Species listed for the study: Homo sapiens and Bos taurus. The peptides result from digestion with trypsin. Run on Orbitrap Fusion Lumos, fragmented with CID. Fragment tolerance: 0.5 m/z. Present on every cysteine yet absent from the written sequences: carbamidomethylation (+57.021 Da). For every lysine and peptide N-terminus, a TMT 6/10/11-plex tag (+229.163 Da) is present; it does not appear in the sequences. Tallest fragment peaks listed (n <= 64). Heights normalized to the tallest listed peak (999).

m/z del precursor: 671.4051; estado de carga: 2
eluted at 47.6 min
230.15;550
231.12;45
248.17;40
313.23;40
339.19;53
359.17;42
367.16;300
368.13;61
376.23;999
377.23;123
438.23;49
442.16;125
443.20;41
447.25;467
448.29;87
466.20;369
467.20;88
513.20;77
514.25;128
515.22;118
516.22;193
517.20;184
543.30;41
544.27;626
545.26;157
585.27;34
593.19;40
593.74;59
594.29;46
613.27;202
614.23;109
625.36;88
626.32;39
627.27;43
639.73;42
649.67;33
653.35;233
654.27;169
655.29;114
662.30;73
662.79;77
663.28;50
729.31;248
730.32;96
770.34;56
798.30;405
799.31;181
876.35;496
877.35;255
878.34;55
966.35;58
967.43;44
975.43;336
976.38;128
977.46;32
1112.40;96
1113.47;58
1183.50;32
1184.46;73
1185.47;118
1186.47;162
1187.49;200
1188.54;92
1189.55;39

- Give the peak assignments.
  376.23 y1 +K, 447.25 y2 +A, 544.27 y3 +P, 729.31 y5 +GQ, 876.35 y6 +F, 975.43 y7 +V, 367.16 b1 +H, 466.20 b2 +V, 613.27 b3 +F, 798.30 b5 +GQ, 966.35 b7 +PA, 359.17 y1-NH3, 339.19 a1, 438.23 a2, 585.27 a3, 770.34 a5, 662.30 parent-H2O²⁺, 368.13 b1+i, 377.23 y1+i, 467.20 b2+i, 545.26 y3+i, 614.23 b3+i, 730.32 y5+i, 799.31 b5+i, 967.43 b7+i, 976.38 y7+i

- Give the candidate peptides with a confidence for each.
  HVFGQPAK
How sure: 0.99
Alternative assignments: none

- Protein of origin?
  Coronin-1A (CORO1A, P31146, Homo sapiens), residues 13 to 20 (other genes whose proteins hold it: 1).

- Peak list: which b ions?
  b1, b2, b3, b5 and b7.

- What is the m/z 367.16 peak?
  The peak at m/z 367.16 comes from b1, that is, the first residue (H), charge 1+.

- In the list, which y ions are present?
  y1, y2, y3, y5, y6 and y7.